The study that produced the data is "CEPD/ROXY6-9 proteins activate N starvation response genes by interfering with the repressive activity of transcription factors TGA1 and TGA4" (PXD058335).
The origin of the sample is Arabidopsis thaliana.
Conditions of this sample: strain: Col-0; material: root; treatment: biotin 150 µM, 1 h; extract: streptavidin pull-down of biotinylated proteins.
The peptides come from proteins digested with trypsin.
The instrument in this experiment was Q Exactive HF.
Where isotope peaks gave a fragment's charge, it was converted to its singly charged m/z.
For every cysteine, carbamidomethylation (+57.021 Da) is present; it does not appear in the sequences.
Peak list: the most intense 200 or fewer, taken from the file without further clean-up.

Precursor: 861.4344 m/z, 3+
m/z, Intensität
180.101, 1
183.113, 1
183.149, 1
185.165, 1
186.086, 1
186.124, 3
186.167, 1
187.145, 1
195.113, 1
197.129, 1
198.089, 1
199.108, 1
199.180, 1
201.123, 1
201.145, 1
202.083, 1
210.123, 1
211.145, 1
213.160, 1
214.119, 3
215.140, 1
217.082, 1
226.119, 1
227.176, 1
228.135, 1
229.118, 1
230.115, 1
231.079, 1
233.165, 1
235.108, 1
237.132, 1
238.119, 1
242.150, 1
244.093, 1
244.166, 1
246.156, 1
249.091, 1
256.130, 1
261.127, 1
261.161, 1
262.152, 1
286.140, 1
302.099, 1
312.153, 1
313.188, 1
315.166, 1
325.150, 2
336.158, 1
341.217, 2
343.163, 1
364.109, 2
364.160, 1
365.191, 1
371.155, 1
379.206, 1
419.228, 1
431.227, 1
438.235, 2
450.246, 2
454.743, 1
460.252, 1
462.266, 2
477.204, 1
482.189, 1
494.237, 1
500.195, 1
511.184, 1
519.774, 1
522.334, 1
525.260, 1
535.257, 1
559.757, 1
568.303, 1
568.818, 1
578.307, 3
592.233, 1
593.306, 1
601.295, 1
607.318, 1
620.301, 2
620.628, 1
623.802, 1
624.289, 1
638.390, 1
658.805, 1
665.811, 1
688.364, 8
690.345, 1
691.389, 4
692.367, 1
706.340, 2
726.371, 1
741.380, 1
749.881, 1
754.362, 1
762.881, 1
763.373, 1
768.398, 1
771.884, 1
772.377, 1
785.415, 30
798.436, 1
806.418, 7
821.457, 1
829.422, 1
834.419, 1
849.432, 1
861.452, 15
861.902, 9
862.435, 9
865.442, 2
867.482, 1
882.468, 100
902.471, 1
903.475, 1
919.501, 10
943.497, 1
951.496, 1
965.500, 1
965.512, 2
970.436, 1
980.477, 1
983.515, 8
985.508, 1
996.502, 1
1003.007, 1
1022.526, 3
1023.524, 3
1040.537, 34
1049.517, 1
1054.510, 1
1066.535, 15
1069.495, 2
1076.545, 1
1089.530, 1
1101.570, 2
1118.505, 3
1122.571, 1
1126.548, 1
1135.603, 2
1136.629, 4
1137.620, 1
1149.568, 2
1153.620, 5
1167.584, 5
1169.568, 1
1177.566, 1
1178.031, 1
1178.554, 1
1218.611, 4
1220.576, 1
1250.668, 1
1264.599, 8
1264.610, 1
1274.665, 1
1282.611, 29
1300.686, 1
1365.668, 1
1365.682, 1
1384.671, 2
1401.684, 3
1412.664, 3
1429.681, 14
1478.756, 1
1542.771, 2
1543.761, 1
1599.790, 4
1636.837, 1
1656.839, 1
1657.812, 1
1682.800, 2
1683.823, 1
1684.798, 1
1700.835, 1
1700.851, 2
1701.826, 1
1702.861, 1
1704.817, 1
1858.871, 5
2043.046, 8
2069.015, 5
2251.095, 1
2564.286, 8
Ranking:
- NVVHQLDLM[+15.9949]TDFLGTPPPESISR: 0.99
Modifications: oxidation on M9
Monoisotopic mass: 2581.2846 Da
Explained intensity: 71%
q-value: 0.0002
Stretches of unproven order: N1-V2, S20-I21, S22-R23
Peak labels: 183.11 SI-H2O internal, 186.12 a2+, 195.11 PP internal, 199.11 TP internal, 201.12 SI internal, 214.12 b2+, 217.08 TD internal, 229.12 LD internal, 231.08 M[+15.9949]T-H2O internal, 233.17 FL-CO internal, 238.12 GTP-H2O internal, 242.15 QL internal, 249.09 M[+15.9949]T internal, 256.13 GTP internal, 261.13 LM[+15.9949] internal, 261.16 FL internal, 262.15 y2+, 313.19 b3+, 365.19 VHQ internal, 379.21 HQL internal, 419.23 FLGT internal, 450.25 b4+, 460.25 b8++, 462.27 y4+, 477.20 DLM[+15.9949]T internal, 494.24 HQLD internal, 511.18 M[+15.9949]TDF internal, 525.26 b9-NH3++, 578.31 b5+, 688.36 y6+, 691.39 b6+, 706.34 b12-H2O++, 749.88 y14-H2O++, 762.88 b13-H2O++, 763.37 b13-NH3++, 771.88 b13++, 785.42 y7+, 806.42 b7+, 865.44 y8-NH3+, 882.47 y8+, 902.47 b8-NH3+, 919.50 b8+, 965.51 y9-H2O+, 983.52 y9+, 996.50 b18++, 1003.01 y18++, 1022.53 y10-H2O+, 1023.52 y10-H2O+ isotope, 1040.54 y10+, 1049.52 b9-NH3+, 1066.54 b9+, 1126.55 y20-H2O++, 1135.60 y11-H2O+, 1149.57 b10-H2O+, 1153.62 y11+, 1167.58 b10+, 1218.61 b11-CH4SO+, 1264.60 b11-H2O+, 1282.61 b11+, 1300.69 y12+, 1365.68 b12-CH4SO+, 1401.68 a12+, 1412.66 b12-NH3+, 1429.68 b12+, 1478.76 b13-CH4SO+, 1542.77 b13+, 1543.76 b13+ isotope, 1599.79 b14+, 1636.84 b15-CH4SO+, 1700.84 b15+, 1701.83 b15+ isotope